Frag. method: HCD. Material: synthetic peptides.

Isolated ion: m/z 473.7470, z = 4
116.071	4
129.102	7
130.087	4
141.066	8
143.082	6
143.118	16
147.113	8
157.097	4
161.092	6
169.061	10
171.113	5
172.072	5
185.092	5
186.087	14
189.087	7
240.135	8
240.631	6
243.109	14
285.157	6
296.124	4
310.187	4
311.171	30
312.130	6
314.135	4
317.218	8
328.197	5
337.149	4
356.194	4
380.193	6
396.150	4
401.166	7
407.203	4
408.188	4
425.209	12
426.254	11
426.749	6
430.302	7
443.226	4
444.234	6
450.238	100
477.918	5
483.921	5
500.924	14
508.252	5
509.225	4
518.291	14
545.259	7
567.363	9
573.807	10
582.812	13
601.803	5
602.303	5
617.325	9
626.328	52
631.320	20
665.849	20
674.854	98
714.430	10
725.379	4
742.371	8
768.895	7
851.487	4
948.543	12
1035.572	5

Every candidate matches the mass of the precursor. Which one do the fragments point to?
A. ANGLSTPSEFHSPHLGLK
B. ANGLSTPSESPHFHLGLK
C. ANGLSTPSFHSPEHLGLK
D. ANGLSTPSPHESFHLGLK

ANGLSTPSESPHFHLGLK, labeled B.

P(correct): 99%
Peaks accounted for: y12^3 450.238, y12^2 674.854, y11^2 626.328, y12-H2O^2 665.849, internal-GL-CO 143.118, y9^2 518.291, b2 186.087, b3 243.109, y10^2 582.812, y8 948.543, b2-NH3 169.061, y10-H2O^2 573.807, y6 714.430, y11-H2O^2 617.325, y5 567.363, y1 147.113, y3 317.218, internal-ST 189.087, y4 430.302, internal-PSES 401.166, y1-H2O 129.102, y14^2 768.895, internal-ST-CO 161.092, internal-NGL 285.157, internal-GL 171.113, y13^3 483.921, internal-PS 185.092, y9 1035.572, a4 328.197, internal-NG 172.072, y13^2 725.379, b5 443.226, b4 356.194, internal-PSE-H2O 296.124, y7 851.487, y1-NH3 130.087, internal-PSE 314.135, internal-PS-CO 157.097